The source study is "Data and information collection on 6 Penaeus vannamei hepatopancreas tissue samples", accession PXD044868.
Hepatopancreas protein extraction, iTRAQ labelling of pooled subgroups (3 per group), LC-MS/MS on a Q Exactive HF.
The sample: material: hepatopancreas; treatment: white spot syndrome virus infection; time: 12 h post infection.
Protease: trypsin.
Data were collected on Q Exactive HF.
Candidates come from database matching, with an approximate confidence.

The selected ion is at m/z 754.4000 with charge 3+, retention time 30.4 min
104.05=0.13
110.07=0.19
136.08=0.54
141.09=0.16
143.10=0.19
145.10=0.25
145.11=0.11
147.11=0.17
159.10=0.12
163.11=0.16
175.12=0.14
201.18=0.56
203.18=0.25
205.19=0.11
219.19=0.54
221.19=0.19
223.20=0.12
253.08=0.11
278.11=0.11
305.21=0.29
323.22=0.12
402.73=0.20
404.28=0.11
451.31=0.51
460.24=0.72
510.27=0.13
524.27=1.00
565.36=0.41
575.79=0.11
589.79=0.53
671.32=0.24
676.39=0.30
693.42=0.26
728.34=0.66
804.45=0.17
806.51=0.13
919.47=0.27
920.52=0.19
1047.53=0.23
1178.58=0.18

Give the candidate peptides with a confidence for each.
#1 [+304.2054]-REVDDQMYNIQNK[+304.2054], almost certain, 99%

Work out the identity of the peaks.
imm M 104.05
imm Y 136.08
int YN 278.11
b4 2+ 402.73
y1 451.31
b5 2+ 460.24
b6 2+ 524.27
y2 565.36
b7 2+ 589.79
b8 2+ 671.32
y3-NH3 676.39
b9 2+ 728.34
b4 804.45
y4 806.51
b5 919.47
b6 1047.53
b7 1178.58

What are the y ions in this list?
y1, y2 and y4.

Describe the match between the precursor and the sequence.
Since the calculated m/z is 754.3983, the error works out to +2.2 ppm.

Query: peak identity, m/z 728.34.
Ion b9 2+ is the peak at m/z 728.34: the first 9 residues (REVDDQMYN), charge 2+.

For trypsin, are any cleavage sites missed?
missed=1; after R1.